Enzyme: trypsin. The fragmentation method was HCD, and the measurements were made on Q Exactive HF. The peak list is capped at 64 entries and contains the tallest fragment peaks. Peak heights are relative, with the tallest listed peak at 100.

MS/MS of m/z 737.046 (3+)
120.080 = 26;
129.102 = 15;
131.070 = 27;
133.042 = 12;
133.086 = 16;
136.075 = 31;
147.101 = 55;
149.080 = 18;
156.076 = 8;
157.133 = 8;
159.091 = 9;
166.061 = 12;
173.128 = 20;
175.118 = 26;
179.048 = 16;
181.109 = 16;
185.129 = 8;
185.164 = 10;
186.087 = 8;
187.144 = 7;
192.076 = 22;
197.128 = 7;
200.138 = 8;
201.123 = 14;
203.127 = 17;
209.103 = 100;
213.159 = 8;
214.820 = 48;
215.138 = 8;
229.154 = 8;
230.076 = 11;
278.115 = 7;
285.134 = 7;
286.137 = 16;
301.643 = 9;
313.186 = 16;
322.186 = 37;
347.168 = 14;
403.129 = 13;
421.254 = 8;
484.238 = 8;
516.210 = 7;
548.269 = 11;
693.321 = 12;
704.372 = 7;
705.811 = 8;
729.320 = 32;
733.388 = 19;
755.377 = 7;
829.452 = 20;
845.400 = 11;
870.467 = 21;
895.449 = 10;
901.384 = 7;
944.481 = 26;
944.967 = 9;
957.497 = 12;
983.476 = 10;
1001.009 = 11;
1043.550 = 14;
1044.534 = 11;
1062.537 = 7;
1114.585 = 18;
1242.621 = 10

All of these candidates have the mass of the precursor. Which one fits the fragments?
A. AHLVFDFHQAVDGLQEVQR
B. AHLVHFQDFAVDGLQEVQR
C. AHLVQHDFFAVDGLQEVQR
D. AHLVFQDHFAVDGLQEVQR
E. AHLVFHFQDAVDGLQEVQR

A
b and y ions with a match: 12 for A, 10 for B, 10 for C, 10 for D and 10 for E.

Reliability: confident
Annotated peaks: 209.10 is b2, 322.19 is b3, 944.48 is y8, 175.12 is y1, 120.08 is F immonium, 829.45 is y7, 1114.59 is y10, 286.14 is int AVD, 181.11 is a2, 1043.55 is y9, 548.27 is b9^2, 1001.01 is y17^2, 1242.62 is y11, 895.45 is b16-H2O^2, 944.97 is b17-H2O^2, 484.24 is b8^2, 421.25 is b4, 755.38 is y13-NH3^2